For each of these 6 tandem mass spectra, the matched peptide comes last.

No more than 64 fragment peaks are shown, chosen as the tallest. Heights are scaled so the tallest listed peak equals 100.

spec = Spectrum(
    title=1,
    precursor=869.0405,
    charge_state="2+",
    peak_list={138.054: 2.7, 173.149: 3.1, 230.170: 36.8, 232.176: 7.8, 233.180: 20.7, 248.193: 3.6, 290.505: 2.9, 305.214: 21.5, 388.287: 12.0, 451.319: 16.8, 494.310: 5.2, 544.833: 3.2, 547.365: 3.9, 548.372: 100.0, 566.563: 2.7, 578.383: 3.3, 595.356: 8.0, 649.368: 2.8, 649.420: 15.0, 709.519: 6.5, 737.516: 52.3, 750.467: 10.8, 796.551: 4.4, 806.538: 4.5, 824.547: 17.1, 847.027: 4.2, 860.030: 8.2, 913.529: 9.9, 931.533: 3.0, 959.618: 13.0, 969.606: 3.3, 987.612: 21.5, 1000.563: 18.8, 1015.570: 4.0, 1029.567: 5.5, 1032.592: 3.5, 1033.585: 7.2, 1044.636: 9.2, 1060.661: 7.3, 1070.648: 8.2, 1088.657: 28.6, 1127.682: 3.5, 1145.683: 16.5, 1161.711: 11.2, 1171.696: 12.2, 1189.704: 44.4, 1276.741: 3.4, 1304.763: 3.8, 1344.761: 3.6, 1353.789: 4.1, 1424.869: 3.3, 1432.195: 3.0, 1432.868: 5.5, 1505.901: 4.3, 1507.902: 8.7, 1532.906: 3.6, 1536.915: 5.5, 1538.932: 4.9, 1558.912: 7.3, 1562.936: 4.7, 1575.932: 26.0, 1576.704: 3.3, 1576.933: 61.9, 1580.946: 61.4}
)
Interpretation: [TMTpro]-K[TMTpro]SYTTPK[TMTpro]
Probability: 99%
Alternatives: nothing close
Mods: a TMTpro tag on the N-terminus, a TMTpro tag on K1 and a TMTpro tag on K7
Calculated monoisotopic mass: 1736.0654 Da
Precursor mass error: +0.6 ppm
Cleavages seen: 6 of 6
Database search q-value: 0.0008
Peak identities:
305.214: tag ion
451.319: y1
544.833: b4++
548.372: y2
595.356: b5++
649.420: y3
709.519: a1
737.516: b1
750.467: y4
796.551: a2
806.538: b2-H2O
824.547: b2
860.030: parent-H2O++
913.529: y5
959.618: a3
969.606: b3-H2O
987.612: b3
1000.563: y6
1060.661: a4
1070.648: b4-H2O
1088.657: b4
1161.711: a5
1171.696: b5-H2O
1189.704: b5

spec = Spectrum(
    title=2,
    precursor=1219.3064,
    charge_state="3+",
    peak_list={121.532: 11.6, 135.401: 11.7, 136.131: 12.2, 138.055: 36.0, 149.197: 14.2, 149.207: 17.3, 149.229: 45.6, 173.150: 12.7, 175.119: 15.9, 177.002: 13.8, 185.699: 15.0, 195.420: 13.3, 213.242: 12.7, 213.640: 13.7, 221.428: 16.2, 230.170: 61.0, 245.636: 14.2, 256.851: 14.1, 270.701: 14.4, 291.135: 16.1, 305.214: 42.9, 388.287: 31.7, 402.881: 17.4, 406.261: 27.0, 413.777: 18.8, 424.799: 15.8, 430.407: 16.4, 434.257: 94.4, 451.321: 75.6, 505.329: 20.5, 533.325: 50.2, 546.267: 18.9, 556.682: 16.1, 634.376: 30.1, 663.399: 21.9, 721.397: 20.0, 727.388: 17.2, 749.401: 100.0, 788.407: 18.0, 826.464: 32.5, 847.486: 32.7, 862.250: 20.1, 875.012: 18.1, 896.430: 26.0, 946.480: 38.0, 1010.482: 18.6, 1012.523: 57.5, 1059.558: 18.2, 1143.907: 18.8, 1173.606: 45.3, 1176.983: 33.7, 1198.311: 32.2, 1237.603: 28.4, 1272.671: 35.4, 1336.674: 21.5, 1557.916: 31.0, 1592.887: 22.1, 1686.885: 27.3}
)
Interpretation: [TMTpro]-EVTDM[Oxidation]NLNVINEGGIDK[TMTpro]LGEYM[Oxidation]EK[TMTpro]
Probability: 90%
Alternatives: nothing close
Mods: a TMTpro tag on the N-terminus, oxidation on M5, a TMTpro tag on K17, oxidation on M22 and a TMTpro tag on K24
Calculated monoisotopic mass: 3654.8943 Da
Precursor mass error: +0.9 ppm
Cleavages seen: 9 of 23
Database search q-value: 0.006
Peak identities:
305.214: tag ion
406.261: a1
434.257: b1
451.321: y1
505.329: a2
533.325: b2
634.376: b3
663.399: y3-CH4SO
749.401: b4
826.464: y4-CH4SO
896.430: b5
946.480: b6-CH4SO
1010.482: b6
1012.523: y6-CH4SO
1059.558: b7-CH4SO
1173.606: b8-CH4SO
1237.603: b8
1272.671: b9-CH4SO
1336.674: b9
1557.916: y8-CH4SO

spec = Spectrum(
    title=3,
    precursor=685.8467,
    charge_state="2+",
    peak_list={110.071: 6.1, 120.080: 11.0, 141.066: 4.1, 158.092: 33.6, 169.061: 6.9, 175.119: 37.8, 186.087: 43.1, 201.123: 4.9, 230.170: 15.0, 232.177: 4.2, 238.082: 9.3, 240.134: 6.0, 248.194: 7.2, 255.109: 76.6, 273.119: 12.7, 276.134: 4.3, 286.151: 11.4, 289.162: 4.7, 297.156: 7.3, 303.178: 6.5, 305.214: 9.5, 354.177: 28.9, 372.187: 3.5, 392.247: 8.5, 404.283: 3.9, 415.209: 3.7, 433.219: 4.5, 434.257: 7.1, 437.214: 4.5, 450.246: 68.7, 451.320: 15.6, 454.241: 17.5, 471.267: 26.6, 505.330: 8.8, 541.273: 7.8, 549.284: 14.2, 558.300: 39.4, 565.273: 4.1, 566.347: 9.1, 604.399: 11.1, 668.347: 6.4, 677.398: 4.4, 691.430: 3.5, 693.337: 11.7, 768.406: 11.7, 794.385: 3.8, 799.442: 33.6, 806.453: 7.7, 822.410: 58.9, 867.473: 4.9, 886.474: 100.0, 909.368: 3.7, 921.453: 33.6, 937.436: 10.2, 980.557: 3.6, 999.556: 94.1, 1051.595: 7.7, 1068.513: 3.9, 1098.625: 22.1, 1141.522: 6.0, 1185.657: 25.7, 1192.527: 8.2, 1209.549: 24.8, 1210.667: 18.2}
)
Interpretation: [TMTpro]-EDGSLDFQR
Probability: 99%
Alternatives: nothing close
Mods: a TMTpro tag on the N-terminus
Calculated monoisotopic mass: 1369.6798 Da
Precursor mass error: -0.7 ppm
Cleavages seen: 7 of 8
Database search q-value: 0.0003
Peak identities:
120.080: Imm-F
158.092: y1-NH3
175.119: y1
286.151: y2-NH3
303.178: y2
305.214: tag ion
433.219: y3-NH3
434.257: b1
450.246: y3
549.284: b2
565.273: y4
693.337: b4
822.410: y7
921.453: b6
937.436: y8
1068.513: b7

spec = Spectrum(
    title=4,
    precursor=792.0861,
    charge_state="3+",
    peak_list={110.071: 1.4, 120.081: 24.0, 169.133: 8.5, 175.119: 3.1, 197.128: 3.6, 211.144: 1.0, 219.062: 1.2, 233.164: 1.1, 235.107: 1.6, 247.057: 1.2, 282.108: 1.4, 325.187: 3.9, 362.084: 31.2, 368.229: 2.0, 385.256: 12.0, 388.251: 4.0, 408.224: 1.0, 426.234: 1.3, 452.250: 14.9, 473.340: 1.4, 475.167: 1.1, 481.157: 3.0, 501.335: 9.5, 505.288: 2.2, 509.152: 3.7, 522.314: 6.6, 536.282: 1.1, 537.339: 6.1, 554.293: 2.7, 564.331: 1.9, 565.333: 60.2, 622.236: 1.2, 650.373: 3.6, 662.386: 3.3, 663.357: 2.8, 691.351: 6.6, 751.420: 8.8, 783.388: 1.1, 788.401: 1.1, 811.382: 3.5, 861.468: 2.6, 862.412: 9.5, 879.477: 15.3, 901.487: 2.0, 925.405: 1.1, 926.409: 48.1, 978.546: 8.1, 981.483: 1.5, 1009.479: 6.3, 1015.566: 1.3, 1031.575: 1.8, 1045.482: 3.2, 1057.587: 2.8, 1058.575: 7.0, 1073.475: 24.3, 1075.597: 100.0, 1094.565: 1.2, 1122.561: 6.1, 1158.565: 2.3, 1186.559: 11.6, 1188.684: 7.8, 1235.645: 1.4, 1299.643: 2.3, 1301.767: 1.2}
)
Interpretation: [+304.2071]-M[+15.9949]IPC[+45.9877]DFLIPVQTQHPIR
Probability: 90%
Alternatives: nothing close
Peak identities:
110.071: Imm-H
120.081: Imm-F
169.133: int(PV-CO)
175.119: y1
197.128: int(PV)
211.144: int(IP)
219.062: int(PC[+45.9877]-CO)
247.057: int(PC[+45.9877])
325.187: int(PVQ)
362.084: int(PC[+45.9877]D)
368.229: y3-NH3
385.256: y3
426.234: int(PVQT)
452.250: b1
475.167: int(IPC[+45.9877]D)
501.335: b2-CH4SO
505.288: y4-NH3
509.152: int(PC[+45.9877]DF)
522.314: y4
537.339: a2
554.293: int(PVQTQ)
565.333: b2
622.236: int(PC[+45.9877]DFL)
650.373: y5
662.386: b3
691.351: int(PVQTQH)
751.420: y6
783.388: a4
811.382: b4
861.468: y7-H2O
862.412: b5-CH4SO
879.477: y7
926.409: b5
978.546: y8
1009.479: b6-CH4SO
1045.482: a6
1057.587: y9-H2O
1058.575: y9-NH3
1073.475: b6
1075.597: y9
1122.561: b7-CH4SO
1158.565: a7
1186.559: b7
1188.684: y10
1235.645: b8-CH4SO
1299.643: b8
1301.767: y11

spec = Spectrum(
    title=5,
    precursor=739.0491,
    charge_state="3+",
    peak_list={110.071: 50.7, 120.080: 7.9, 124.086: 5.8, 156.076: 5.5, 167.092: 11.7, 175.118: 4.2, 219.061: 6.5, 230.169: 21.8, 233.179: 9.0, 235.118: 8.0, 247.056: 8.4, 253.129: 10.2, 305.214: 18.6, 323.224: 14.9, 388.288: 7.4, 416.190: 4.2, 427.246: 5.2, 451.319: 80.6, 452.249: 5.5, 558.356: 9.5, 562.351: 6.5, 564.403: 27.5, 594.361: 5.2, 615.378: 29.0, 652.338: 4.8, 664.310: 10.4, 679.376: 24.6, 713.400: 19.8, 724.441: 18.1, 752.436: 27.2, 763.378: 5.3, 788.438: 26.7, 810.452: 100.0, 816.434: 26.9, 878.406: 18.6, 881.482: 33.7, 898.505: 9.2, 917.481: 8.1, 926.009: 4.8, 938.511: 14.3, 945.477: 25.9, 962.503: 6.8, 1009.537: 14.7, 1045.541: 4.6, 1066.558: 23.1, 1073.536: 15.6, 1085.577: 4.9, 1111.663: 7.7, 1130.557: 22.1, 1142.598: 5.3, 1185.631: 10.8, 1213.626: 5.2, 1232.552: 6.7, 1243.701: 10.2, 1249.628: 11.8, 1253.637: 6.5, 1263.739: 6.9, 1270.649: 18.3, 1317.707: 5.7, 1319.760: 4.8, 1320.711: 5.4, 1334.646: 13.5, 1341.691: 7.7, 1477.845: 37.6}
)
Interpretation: [+304.2071]-M[+15.9949]GLGHEQGFGAPC[+45.9877]LK[+304.2071]
Probability: 90%
Alternatives: nothing close
Peak identities:
110.071: Imm-H
120.080: Imm-F
219.061: int(PC[+45.9877]-CO)
247.056: int(PC[+45.9877])
305.214: tag ion
451.319: y1
452.249: b1
558.356: b3-CH4SO
564.403: y2
594.361: a3
615.378: b4-CH4SO
679.376: b4
713.400: y3
752.436: b5-CH4SO
788.438: a5
810.452: y4
816.434: b5
881.482: y5
917.481: a6
938.511: y6
945.477: b6
1009.537: b7-CH4SO
1045.541: a7
1066.558: b8-CH4SO
1073.536: b7
1085.577: y7
1130.557: b8
1142.598: y8
1213.626: b9-CH4SO
1253.637: y9-NH3
1270.649: y9
1334.646: b10
1341.691: b11-CH4SO

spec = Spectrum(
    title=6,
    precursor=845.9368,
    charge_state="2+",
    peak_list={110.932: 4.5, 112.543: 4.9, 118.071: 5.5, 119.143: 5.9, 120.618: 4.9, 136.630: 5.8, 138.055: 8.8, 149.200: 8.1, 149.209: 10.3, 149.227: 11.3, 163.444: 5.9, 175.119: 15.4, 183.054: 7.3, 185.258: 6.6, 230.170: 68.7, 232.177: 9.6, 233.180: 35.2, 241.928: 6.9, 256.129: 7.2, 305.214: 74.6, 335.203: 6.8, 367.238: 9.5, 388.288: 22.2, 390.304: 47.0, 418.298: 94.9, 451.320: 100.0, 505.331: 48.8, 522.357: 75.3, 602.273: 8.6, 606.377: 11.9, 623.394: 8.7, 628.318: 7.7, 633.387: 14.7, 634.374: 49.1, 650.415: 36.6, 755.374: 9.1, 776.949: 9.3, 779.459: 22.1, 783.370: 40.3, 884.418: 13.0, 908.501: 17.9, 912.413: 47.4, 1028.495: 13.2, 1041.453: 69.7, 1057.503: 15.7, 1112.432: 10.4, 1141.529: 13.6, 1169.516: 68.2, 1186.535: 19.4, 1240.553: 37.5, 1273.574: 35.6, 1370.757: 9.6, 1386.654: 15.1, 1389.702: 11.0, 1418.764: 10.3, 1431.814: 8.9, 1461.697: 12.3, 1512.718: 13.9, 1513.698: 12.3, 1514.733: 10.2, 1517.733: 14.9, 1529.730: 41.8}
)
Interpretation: [+304.2071]-LSEC[+45.9877]EEQAK[+304.2071]
Probability: 90%
Alternatives: nothing close
Peak identities:
305.214: tag ion
390.304: a1
418.298: b1
451.320: y1
505.331: b2
522.357: y2
606.377: a3
633.387: y3-NH3
634.374: b3
650.415: y3
755.374: a4
779.459: y4
783.370: b4
884.418: a5
908.501: y5
912.413: b5
1041.453: b6
1057.503: y6
1169.516: b7
1186.535: y7
1240.553: b8
1273.574: y8

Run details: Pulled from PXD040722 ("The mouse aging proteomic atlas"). The sample originates from Mus musculus. Proteins were proteolysed with trypsin. Source instrument: Orbitrap Fusion Lumos.